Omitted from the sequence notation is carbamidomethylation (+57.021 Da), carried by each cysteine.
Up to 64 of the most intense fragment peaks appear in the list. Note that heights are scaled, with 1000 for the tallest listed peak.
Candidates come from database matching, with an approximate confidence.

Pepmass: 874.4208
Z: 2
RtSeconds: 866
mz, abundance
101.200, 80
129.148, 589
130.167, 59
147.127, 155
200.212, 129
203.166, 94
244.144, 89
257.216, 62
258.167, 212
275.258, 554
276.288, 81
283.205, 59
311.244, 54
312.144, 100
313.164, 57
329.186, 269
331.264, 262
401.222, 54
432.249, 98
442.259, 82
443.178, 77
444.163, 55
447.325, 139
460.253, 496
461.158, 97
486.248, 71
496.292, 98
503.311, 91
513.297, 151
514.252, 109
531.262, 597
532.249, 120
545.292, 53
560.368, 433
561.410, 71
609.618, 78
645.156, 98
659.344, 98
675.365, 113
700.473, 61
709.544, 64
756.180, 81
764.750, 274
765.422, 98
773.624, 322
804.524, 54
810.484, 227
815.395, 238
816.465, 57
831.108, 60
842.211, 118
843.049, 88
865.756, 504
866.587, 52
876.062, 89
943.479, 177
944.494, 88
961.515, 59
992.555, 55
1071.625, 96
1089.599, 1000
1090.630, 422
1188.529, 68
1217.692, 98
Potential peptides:
- SDQEAKPSTEDLGDKK - weak, 60%
- something unlisted - weak, 40%
Fragment assignments: y(6) 675.365

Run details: Experimental condition: run type: standard. Fragmentation method: HCD. The sample consists of synthetic peptides.